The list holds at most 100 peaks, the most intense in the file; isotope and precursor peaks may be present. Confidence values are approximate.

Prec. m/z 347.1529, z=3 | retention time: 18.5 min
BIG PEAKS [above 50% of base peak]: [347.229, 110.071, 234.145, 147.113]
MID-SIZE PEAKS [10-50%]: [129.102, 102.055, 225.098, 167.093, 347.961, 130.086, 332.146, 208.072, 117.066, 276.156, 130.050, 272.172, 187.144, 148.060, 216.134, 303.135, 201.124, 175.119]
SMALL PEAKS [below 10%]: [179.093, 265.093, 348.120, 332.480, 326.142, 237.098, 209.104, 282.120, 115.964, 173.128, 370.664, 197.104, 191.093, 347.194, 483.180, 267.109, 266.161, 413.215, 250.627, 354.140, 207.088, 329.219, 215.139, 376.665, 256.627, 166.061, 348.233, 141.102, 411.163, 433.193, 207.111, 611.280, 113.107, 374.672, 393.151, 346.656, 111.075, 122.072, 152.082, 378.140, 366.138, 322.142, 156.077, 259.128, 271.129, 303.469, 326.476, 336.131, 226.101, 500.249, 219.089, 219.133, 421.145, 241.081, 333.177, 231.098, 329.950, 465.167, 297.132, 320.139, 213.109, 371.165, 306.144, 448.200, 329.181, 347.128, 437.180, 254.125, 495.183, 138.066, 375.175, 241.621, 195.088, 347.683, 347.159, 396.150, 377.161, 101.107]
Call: SHE[Carbamidomethyl]ESHKE (prob. 65%) or [Carbamidomethyl]-SHEESHKE (prob. 15%) or SHEE[Carbamidomethyl]SHKE (prob. 5%)
Localization is not certain.
Protein: Protein S100-A8 (S100A8, P05109) | Location: 86-93 | Protein's organism: Homo sapiens
Peak annotations (best match): immonium K at 101.107, immonium E at 102.055, immonium H at 110.071, immonium H 13C at 111.075, y1-H2O at 130.050, y1 at 148.060, a2 at 197.104, b2-H2O at 207.088, y3 2+ at 207.111, b2 at 225.098, b2 13C at 226.101, y4-H2O 2+ at 241.621, y4 2+ at 250.627, y2-NH3 at 259.128, y2 at 276.156, y5-H2O 2+ at 306.144, internal ESH-H2O at 336.131, internal ESH at 354.140, b3-H2O at 393.151, b3 at 411.163, y3 at 413.215, y4 at 500.249, y5-H2O at 611.280

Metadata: The sample derives from Homo sapiens. The sample: material: skin stratum corneum (tape strip); clinical group: actinic keratosis lesion. The digest was prepared with trypsin. MS/MS on Q Exactive, fragmentation by HCD.